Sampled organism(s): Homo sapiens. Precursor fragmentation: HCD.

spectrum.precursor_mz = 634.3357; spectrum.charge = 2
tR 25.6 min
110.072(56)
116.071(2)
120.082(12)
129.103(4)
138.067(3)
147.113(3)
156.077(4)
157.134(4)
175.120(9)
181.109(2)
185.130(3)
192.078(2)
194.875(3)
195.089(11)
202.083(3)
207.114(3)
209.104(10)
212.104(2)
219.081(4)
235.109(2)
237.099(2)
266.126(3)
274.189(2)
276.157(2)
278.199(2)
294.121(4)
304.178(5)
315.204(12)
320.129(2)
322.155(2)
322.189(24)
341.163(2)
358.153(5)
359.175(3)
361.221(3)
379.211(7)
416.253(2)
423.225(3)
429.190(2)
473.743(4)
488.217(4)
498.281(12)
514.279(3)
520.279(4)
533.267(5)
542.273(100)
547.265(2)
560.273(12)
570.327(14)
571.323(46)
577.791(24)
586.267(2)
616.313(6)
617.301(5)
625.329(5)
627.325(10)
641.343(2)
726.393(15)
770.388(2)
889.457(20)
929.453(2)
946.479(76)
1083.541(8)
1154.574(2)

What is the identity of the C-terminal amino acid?
The residue is arginine (R).

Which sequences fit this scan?
IAHGYVEHSVR (firm)

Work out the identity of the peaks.
542.27 [b5] | 946.48 [y8] | 110.07 [immonium H] | 322.19 [b3] | 577.79 [y10++] | 889.46 [y7] | 726.39 [y6] | 498.28 [y4] | 195.09 [int HG] | 209.10 [int AH] | 627.33 [y5] | 175.12 [y1] | 1083.54 [y9] | 379.21 [b4] | 533.27 [y9-H2O++] | 304.18 [b3-H2O] | 625.33 [prec-H2O++] | 358.15 [int HGY] | 473.74 [y8++] | 157.13 [a2] | 361.22 [y3] | 185.13 [b2] | 514.28 [a5] | 266.13 [int AHG] | 181.11 [int AH-CO] | 641.34 [b6] | 429.19 [int AHGY] | 1154.57 [y10] | 770.39 [b7] | 274.19 [y2] | 929.45 [y8-NH3]

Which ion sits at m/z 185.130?
The peak at m/z 185.130 is the ion b2, which here means the first 2 residues (IA), charge 1+.